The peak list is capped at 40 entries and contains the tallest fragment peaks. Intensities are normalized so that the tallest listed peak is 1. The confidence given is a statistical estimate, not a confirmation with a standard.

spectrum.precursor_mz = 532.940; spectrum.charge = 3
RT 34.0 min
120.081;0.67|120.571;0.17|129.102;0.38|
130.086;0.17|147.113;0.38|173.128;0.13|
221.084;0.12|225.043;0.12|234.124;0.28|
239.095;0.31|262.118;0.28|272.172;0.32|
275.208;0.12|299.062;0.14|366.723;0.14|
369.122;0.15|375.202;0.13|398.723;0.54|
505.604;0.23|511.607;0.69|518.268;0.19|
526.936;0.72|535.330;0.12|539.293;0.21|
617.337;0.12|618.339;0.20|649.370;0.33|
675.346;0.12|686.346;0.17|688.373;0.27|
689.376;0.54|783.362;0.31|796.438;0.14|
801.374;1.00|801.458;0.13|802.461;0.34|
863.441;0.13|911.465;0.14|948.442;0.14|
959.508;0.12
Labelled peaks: y1 +K = 147.113, y2 +K = 275.208, y4 +M[Oxidation]L = 535.330, y5 +N = 649.370, y6 +F = 796.438, y6²⁺ = 398.723, y7 +D = 911.465, b5 = 686.346, b6 +D = 801.374, b7 +F = 948.442, y1-H2O = 129.102, y1-NH3 = 130.086, y6-CH4SO²⁺ = 366.723, b4-H2O = 539.293, b6-H2O = 783.362, precursor-CH4SO³⁺ = 511.607, precursor-H2O³⁺ = 526.936, internal FN-CO = 234.124, internal FN = 262.118, Imm-F = 120.081
Candidate: E[Carbamidomethyl]RITEDFNM[Oxidation]LKK (confidence 40%); else [Carbamidomethyl]-ERITEDFNM[Oxidation]LKK (confidence 20%)

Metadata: Organism(s): Caenorhabditis elegans. Conditions of this sample: treatment: BS3 cross-linking; dose: 0.5 mM BS3; extract: in-gel trypsin digest of cross-linked bands. Proteins were digested with trypsin. These spectra were measured on Orbitrap Ascend.